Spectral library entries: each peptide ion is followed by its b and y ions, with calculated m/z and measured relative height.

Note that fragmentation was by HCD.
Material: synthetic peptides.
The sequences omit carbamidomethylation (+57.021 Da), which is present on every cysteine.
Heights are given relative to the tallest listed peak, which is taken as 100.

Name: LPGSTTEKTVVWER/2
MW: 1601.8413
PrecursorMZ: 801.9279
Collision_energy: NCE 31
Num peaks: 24
175.119 8 y1+
211.144 4 b2+
268.166 1 b3+
304.162 1 y2+
355.198 1 b4+
490.241 7 y3+
589.309 7 y4+
624.833 4 y10++
668.349 8 y11++
686.336 3 b7+
688.378 6 y5+
696.859 12 y12++
745.386 100 y13++
789.425 15 y6+
814.430 3 b8+
917.520 14 y7+
1014.547 1 b10+
1046.563 10 y8+
1113.615 1 b11+
1147.611 12 y9+
1248.658 8 y10+
1335.690 4 y11+
1392.712 15 y12+
1489.765 3 y13+

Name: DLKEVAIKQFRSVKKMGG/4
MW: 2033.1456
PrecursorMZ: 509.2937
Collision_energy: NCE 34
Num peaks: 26
133.061 25 y2+
229.118 25 b2+
264.101 14 y3+
357.213 11 b3+
392.196 11 y4+
422.576 14 y11+++
431.750 3 y8++
460.271 19 y12+++
483.950 17 y13+++
486.256 19 b4+
505.284 67 y9++
516.973 22 y14+++
520.291 6 y5+
559.987 31 y15+++
569.313 56 y10++
585.324 22 b5+
591.024 8 b15+++
602.685 100 y16+++
633.361 67 y11++
640.380 6 y17+++
656.361 19 b6+
689.903 25 y12++
706.392 6 y7+
725.422 25 y13++
774.956 17 y14++
839.477 14 y15++

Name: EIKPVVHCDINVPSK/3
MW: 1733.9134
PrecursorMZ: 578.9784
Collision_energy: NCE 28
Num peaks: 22
147.113 17 y1+
234.145 11 y2+
243.134 6 b2+
331.198 50 y3+
402.242 4 b7++
430.266 4 y4+
466.729 7 y8++
482.258 2 b8++
535.258 20 y9++
539.771 4 b9++
544.309 4 y5+
584.793 7 y10++
634.327 4 y11++
653.335 7 b11++
657.393 6 y6+
666.419 6 b6+
682.853 100 y12++
702.869 7 b12++
746.901 35 y13++
772.420 13 y7+
932.451 24 y8+
1069.510 4 y9+

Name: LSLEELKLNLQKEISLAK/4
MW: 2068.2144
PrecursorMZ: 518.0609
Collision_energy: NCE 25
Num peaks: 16
147.113 1 y1+
201.123 11 b2+
499.984 4 y13+++
542.998 2 y14+++
580.336 3 b15+++
586.012 10 y15+++
618.031 1 b16+++
623.707 57 y16+++
628.882 3 y11++
652.717 100 y17+++
660.393 2 y6+
692.930 2 y12++
749.472 2 y13++
788.488 1 y7+
813.993 3 y14++
878.514 4 y15++

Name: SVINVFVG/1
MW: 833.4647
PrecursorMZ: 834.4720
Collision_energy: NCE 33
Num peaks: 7
175.108 5 y2+
187.108 59 b2+
300.192 47 b3+
322.176 10 y3+
414.235 100 b4+
513.303 92 b5+
660.372 16 b6+

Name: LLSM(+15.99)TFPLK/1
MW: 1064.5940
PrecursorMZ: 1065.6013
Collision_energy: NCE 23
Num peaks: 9
357.250 97 y3+
504.318 43 y4+
562.291 20 b5+
605.366 31 y5+
709.359 100 b6+
752.401 16 y6+
806.412 15 b7+
839.433 35 y7+
919.496 36 b8+

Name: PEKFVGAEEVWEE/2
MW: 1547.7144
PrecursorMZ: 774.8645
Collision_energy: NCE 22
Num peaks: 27
148.060 8 y1+
227.103 12 b2+
277.103 33 y2+
355.198 18 b3+
463.182 65 y3+
494.243 7 b9++
502.266 13 b4+
543.777 17 b10++
562.251 8 y4+
601.334 36 b5+
636.817 31 b11++
658.356 8 b6+
691.293 7 y5+
701.338 100 b12++
729.393 22 b7+
820.336 7 y6+
858.436 14 b8+
891.373 2 y7+
948.395 14 y8+
987.478 15 b9+
1047.463 6 y9+
1086.547 62 b10+
1194.531 2 y10+
1272.626 34 b11+
1322.626 5 y11+
1401.668 4 b12+
1451.669 1 y12+

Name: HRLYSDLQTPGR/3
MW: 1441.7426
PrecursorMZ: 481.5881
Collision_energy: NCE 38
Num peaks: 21
147.587 2 b2++
165.100 17 y3++
175.119 64 y1+
204.129 9 b3++
232.140 10 y2+
285.661 12 b4++
294.167 14 b2+
329.193 71 y3+
386.690 100 b6++
407.251 8 b3+
430.241 57 y4+
443.233 7 b7++
558.299 34 y5+
570.315 11 b4+
653.349 3 y11++
657.347 6 b5+
671.383 9 y6+
772.374 99 b6+
873.442 3 y8+
885.458 11 b7+
1013.516 3 b8+

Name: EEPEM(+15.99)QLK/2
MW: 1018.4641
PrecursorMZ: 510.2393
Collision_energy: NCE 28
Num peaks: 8
147.113 4 y1+
259.092 8 b2+
260.197 1 y2+
381.197 100 y6++
388.255 2 y3+
535.291 4 y4+
664.333 4 y5+
761.386 32 y6+